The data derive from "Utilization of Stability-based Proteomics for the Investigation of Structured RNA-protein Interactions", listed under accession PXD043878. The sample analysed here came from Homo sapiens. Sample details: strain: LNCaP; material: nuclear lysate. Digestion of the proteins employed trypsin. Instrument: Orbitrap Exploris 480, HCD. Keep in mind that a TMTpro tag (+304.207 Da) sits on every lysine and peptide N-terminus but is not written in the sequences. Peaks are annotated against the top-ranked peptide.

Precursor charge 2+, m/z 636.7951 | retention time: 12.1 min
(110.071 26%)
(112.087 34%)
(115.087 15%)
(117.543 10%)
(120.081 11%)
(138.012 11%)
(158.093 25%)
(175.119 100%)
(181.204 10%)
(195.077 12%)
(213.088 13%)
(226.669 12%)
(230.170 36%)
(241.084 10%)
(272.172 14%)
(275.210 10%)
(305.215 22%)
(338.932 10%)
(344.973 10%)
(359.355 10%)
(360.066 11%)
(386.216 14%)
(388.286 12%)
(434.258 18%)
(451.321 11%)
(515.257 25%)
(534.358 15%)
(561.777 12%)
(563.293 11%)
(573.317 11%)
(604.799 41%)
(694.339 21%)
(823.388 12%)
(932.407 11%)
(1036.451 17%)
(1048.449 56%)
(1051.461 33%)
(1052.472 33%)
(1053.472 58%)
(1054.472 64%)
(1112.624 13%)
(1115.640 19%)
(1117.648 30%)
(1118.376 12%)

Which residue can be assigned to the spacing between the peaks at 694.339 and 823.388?
The interval measures 129.049 and matches glutamate (E), residue mass 129.043.

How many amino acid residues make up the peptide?
The peptide has 7 residues.

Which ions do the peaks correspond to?
y1 +R at 175.119 | b1 +E at 434.258 | b3 +ME at 694.339 | b4 +E at 823.388 | y1-NH3 at 158.093 | y3-CH4SO at 386.216 | y4-CH4SO at 515.257 | p-CH4SO^2 at 604.799 | imm R-NH3 at 112.087 | intact tag at 305.215

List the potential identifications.
- EMEEQM(+15.99)R | fairly confident

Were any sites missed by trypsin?
It has none.

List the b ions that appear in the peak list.
b1, b3 and b4.

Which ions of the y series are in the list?
y1.